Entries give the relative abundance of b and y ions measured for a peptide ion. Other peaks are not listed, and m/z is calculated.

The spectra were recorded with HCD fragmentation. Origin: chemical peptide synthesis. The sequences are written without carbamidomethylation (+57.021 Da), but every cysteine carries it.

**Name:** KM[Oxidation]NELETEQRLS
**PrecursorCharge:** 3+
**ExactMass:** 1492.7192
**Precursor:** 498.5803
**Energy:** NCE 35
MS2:
[106.050,0.250] <y1>
[219.134,0.050] <y2>
[252.150,0.010] <y4^2+>
[260.115,0.120] <b4^2+>
[276.138,0.070] <b2>
[316.657,0.030] <b5^2+>
[367.196,0.080] <y6^2+>
[375.235,0.220] <y3>
[390.181,0.100] <b3>
[431.702,0.030] <b7^2+>
[503.294,1.000] <y4>
[519.223,0.860] <b4>
[632.336,0.630] <y5>
[638.304,0.070] <b10^2+>
[694.846,0.010] <b11^2+>
[733.384,0.630] <y6>
[761.350,0.130] <b6>
[862.427,0.180] <y7>

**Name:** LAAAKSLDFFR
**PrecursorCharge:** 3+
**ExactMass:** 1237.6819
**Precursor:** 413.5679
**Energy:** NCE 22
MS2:
[185.128,0.190] <b2>
[322.187,0.020] <y2>
[456.751,0.100] <y7^2+>
[469.256,0.070] <y3>
[492.269,0.100] <y8^2+>
[527.788,1.000] <y9^2+>
[563.306,0.880] <y10^2+>
[584.283,0.050] <y4>
[697.367,0.030] <y5>
[784.399,0.120] <y6>
[912.494,0.010] <y7>

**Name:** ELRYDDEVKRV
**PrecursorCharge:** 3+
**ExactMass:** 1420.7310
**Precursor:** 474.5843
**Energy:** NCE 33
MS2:
[118.086,0.010] <y1>
[201.645,0.070] <y3^2+>
[251.179,0.300] <y4^2+>
[274.187,0.180] <y2>
[315.700,0.070] <y5^2+>
[373.214,0.200] <y6^2+>
[399.235,0.070] <b3>
[402.282,1.000] <y3>
[430.727,0.020] <y7^2+>
[461.201,0.010] <b7^2+>
[501.351,0.530] <y4>
[512.259,0.040] <y8^2+>
[562.298,0.020] <b4>
[590.309,0.150] <y9^2+>
[630.393,0.150] <y5>
[646.852,0.140] <y10^2+>
[652.833,0.060] <b10^2+>
[677.325,0.270] <b5>
[745.420,0.080] <y6>
[792.352,0.660] <b6>
[860.447,0.030] <y7>
[921.395,0.320] <b7>
[1020.463,0.020] <b8>

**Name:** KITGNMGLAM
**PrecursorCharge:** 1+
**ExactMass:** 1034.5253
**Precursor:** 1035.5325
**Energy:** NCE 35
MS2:
[150.058,0.101] <y1>
[221.095,0.275] <y2>
[242.186,0.232] <b2>
[343.234,0.391] <b3>
[391.201,0.087] <y4>
[400.255,0.188] <b4>
[514.298,0.333] <b5>
[522.241,0.116] <y5>
[645.339,0.783] <b6>
[702.360,0.609] <b7>
[794.354,0.087] <y8>
[815.444,1.000] <b8>
[886.482,0.710] <b9>

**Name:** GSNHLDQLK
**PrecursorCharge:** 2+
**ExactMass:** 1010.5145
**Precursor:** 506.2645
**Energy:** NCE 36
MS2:
[145.061,0.140] <b2>
[147.113,1.000] <y1>
[260.197,0.420] <y2>
[312.640,0.110] <b6^2+>
[377.216,0.480] <y6^2+>
[388.255,0.200] <y3>
[396.163,0.410] <b4>
[434.238,0.120] <y7^2+>
[477.754,0.060] <y8^2+>
[503.282,0.480] <y4>
[509.247,0.400] <b5>
[616.366,0.590] <y5>
[624.274,0.640] <b6>
[752.332,0.570] <b7>
[753.425,0.230] <y6>
[865.416,0.060] <b8>
[867.468,0.050] <y7>

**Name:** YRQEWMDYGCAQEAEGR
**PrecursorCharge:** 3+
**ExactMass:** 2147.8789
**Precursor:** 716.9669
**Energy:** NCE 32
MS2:
[175.119,0.124] <y1>
[232.140,0.641] <y2>
[320.172,0.112] <b2>
[345.164,0.034] <y6^2+>
[361.183,0.270] <y3>
[380.683,0.022] <y7^2+>
[382.180,0.090] <b5^2+>
[432.220,0.820] <y4>
[447.700,0.045] <b6^2+>
[448.230,0.056] <b3>
[460.698,0.067] <y8^2+>
[505.213,0.124] <b7^2+>
[561.263,0.966] <y5>
[570.741,0.045] <y10^2+>
[577.273,0.506] <b4>
[586.745,0.056] <b8^2+>
[615.256,0.067] <b9^2+>
[689.321,0.888] <y6>
[695.271,0.022] <b10^2+>
[760.358,0.966] <y7>
[763.352,0.494] <b5>
[859.340,0.011] <b13^2+>
[894.393,0.259] <b6>
[920.389,0.337] <y8>
[959.380,0.022] <b15^2+>
[977.411,0.719] <y9>
[993.415,0.022] <y16^2+>
[1009.420,1.000] <b7>
[1140.474,0.169] <y10>
[1172.483,0.146] <b8>
[1229.504,0.247] <b9>
[1255.501,0.135] <y11>
[1386.541,0.022] <y12>
[1389.535,0.056] <b10>
[1460.572,0.067] <b11>

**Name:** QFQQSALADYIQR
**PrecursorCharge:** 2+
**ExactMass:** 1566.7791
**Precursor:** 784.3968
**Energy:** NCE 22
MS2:
[175.119,0.177] <y1>
[276.134,0.235] <b2>
[303.178,0.235] <y2>
[404.193,0.294] <b3>
[416.262,0.177] <y3>
[532.251,0.177] <b4>
[579.325,0.353] <y4>
[582.804,0.059] <y10^2+>
[619.283,0.118] <b5>
[646.833,0.235] <y11^2+>
[690.321,0.177] <b6>
[694.352,0.588] <y5>
[720.367,0.059] <y12^2+>
[765.389,1.000] <y6>
[803.405,0.177] <b7>
[874.442,0.118] <b8>
[878.473,0.765] <y7>
[949.510,0.588] <y8>
[989.469,0.059] <b9>
[1036.542,0.706] <y9>
[1164.601,0.412] <y10>
[1292.659,0.235] <y11>

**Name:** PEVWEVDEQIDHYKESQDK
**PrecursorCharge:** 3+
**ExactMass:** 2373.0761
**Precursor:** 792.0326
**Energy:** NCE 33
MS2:
[147.113,0.070] <y1>
[227.103,1.000] <b2>
[262.140,0.090] <y2>
[326.171,0.330] <b3>
[390.198,0.020] <y3>
[477.230,0.170] <y4>
[512.250,0.040] <b4>
[517.749,0.050] <y8^2+>
[575.262,0.020] <y9^2+>
[606.273,0.120] <y5>
[631.804,0.020] <y10^2+>
[641.293,0.070] <b5>
[695.833,0.030] <y11^2+>
[734.368,0.150] <y6>
[760.355,0.070] <y12^2+>
[817.868,0.080] <y13^2+>
[855.388,0.020] <b7>
[867.402,0.160] <y14^2+>
[897.431,0.130] <y7>
[931.924,0.170] <y15^2+>
[992.950,0.020] <b16^2+>
[1024.963,0.200] <y16^2+>
[1034.490,0.150] <y8>
[1074.498,0.130] <y17^2+>
[1112.490,0.030] <b9>
[1139.019,0.040] <y18^2+>
[1149.517,0.160] <y9>
[1262.601,0.100] <y10>
[1390.660,0.040] <y11>
[1519.702,0.030] <y12>
[1634.729,0.070] <y13>
[1733.798,0.020] <y14>
[1862.840,0.020] <y15>

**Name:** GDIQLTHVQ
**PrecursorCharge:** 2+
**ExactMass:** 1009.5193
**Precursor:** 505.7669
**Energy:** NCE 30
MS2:
[147.076,0.010] <y1>
[173.056,0.410] <b2>
[286.140,0.480] <b3>
[363.201,0.060] <y6^2+>
[383.204,0.020] <y3>
[414.198,0.190] <b4>
[419.743,0.250] <y7^2+>
[484.251,0.710] <y4>
[527.282,0.110] <b5>
[597.336,0.900] <y5>
[725.394,1.000] <y6>
[838.478,0.250] <y7>

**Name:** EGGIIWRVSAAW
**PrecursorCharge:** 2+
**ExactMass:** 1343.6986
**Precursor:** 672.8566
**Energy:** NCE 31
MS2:
[187.071,0.050] <b2>
[205.097,0.800] <y1>
[244.093,0.320] <b3>
[276.134,0.450] <y2>
[357.177,0.310] <b4>
[434.203,0.030] <y4>
[470.261,0.060] <b5>
[535.293,0.030] <b10^2+>
[570.812,0.050] <b11^2+>
[689.373,0.270] <y6>
[812.441,0.090] <b7>
[875.452,1.000] <y7>
[911.510,0.050] <b8>
[988.536,0.730] <y8>
[998.542,0.160] <b9>
[1069.579,0.280] <b10>
[1101.620,0.070] <y9>
[1140.616,0.480] <b11>
[1158.642,0.070] <y10>

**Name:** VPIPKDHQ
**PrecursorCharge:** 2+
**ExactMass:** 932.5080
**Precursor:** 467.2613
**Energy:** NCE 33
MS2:
[147.076,0.060] <y1>
[197.128,0.480] <b2>
[284.135,0.130] <y2>
[310.213,0.030] <b3>
[312.659,0.100] <y5^2+>
[399.162,0.060] <y3>
[417.727,0.120] <y7^2+>
[527.257,0.040] <y4>
[624.310,1.000] <y5>
[737.394,0.120] <y6>
[834.447,0.070] <y7>

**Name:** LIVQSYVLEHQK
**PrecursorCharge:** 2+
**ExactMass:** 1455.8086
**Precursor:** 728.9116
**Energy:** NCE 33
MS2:
[147.113,0.040] <y1>
[227.175,1.000] <b2>
[275.171,0.110] <y2>
[326.244,0.140] <b3>
[412.230,0.440] <y3>
[454.302,0.030] <b4>
[502.264,0.040] <y8^2+>
[541.273,0.230] <y4>
[566.293,0.050] <y9^2+>
[615.828,0.140] <y10^2+>
[654.357,0.360] <y5>
[672.370,0.030] <y11^2+>
[753.425,0.260] <y6>
[803.466,0.020] <b7>
[916.489,0.290] <y7>
[1003.521,0.780] <y8>
[1131.579,0.270] <y9>
[1230.648,0.390] <y10>

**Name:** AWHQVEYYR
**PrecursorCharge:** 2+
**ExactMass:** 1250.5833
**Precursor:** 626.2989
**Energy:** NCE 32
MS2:
[175.119,0.170] <y1>
[258.124,0.080] <b2>
[338.182,0.040] <y2>
[395.183,0.280] <b3>
[429.211,0.010] <y6^2+>
[497.741,1.000] <y7^2+>
[501.246,0.150] <y3>
[523.241,0.080] <b4>
[539.243,0.020] <b8^2+>
[590.780,0.060] <y8^2+>
[622.310,0.050] <b5>
[630.288,0.220] <y4>
[729.357,0.630] <y5>
[751.352,0.030] <b6>
[857.415,0.900] <y6>
[994.474,0.460] <y7>

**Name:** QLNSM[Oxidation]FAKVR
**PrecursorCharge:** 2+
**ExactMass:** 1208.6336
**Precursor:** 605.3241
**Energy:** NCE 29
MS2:
[175.119,0.409] <y1>
[242.150,0.424] <b2>
[274.187,0.348] <y2>
[402.282,0.242] <y3>
[427.731,0.227] <y7^2+>
[473.319,0.258] <y4>
[484.753,0.379] <y8^2+>
[541.295,0.318] <y9^2+>
[620.388,0.485] <y5>
[767.423,0.212] <y6>
[854.455,0.379] <y7>
[968.498,1.000] <y8>